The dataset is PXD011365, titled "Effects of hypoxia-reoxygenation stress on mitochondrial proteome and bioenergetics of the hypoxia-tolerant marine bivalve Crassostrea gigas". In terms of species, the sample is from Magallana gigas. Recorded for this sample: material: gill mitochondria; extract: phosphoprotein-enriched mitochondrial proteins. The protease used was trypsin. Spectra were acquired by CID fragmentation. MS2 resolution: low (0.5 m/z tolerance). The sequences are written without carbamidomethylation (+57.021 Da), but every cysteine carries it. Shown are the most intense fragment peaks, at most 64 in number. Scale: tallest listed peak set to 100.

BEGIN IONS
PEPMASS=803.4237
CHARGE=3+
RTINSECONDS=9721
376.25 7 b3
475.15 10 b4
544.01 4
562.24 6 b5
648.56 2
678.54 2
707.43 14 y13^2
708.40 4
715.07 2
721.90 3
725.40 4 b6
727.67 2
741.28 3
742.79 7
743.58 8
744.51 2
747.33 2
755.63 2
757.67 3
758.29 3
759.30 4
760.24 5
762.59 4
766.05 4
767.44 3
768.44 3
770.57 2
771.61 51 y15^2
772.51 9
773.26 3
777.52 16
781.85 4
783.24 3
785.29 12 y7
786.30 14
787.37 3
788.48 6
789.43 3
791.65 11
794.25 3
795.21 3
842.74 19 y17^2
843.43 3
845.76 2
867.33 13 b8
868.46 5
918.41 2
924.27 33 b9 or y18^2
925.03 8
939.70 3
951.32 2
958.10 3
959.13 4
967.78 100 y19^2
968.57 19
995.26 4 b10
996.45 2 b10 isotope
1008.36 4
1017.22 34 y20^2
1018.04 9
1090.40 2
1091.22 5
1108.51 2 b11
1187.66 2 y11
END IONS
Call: (ac)-ADFVSYAAGALITTVTHPLGYAK [high, 99%]
Modifications: acetylation on the N-terminus; Theoretical neutral mass: 2407.2424 Da; Precursor error: +2.9 ppm; Bond coverage: 9 of 22; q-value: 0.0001; Observed mass: 2407.249 Da